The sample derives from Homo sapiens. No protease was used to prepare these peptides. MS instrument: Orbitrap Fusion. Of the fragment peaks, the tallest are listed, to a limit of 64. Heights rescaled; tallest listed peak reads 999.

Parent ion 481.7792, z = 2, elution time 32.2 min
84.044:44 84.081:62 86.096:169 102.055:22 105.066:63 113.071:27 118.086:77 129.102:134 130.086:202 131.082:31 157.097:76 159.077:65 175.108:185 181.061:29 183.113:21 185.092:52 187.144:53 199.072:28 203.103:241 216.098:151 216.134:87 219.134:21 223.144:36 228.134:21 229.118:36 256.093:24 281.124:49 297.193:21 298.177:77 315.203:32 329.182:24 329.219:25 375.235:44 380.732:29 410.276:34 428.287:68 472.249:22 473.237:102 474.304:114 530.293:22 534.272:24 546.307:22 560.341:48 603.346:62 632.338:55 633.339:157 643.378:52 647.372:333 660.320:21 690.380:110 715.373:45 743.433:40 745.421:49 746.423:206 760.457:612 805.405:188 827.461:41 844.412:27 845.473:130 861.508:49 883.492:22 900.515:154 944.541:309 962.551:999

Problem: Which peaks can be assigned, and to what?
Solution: 962.55 [parent], 760.46 [y7], 647.37 [y6], 203.10 [b2], 175.11 [a2], 86.10 [Imm-L/I], 845.47 [b8], 118.09 [y1], 298.18 [b3-H2O], 428.29 [ISKV internal], 84.08 [Imm-K-NH3], 185.09 [b2-H2O], 861.51 [y8], 560.34 [y5], 84.04 [Imm-Q-NH3], 827.46 [b8-H2O], 743.43 [y7-NH3], 229.12 [y2-NH3], 315.20 [SKV internal], 380.73 [y7++], 329.22 [ISK internal], 297.19 [SKV-H2O internal], 228.13 [y2-H2O]

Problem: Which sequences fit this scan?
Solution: {"TTISKVSQV": 0.99}
Likely co-fragmented peptide: GTDSEVRSL (2+, m/z 482.24): 159.08 [b2], 219.13 [y2], 375.24 [y3], 474.30 [y4], 603.35 [y5], 690.38 [y6], 805.41 [y7]